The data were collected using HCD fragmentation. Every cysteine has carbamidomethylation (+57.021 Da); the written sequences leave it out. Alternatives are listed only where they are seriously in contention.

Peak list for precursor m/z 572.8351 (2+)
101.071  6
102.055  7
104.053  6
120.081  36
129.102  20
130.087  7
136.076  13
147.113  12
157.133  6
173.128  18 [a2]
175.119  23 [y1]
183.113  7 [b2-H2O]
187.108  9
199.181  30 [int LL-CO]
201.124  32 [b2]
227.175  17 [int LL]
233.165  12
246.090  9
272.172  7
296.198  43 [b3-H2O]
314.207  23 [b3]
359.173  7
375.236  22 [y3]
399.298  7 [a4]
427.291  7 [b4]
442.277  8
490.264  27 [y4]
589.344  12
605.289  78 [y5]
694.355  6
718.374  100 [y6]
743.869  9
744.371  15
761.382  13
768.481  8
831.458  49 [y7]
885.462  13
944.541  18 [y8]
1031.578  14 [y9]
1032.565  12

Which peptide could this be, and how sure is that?
LSLLLN[Deamidated]DISR
Estimated probability: 0.99

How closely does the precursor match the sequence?
Computed m/z 572.8322, giving +5.0 ppm error.

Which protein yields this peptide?
Pachytene checkpoint protein 2 homolog (TRIP13, Q15645), residues 369 to 378.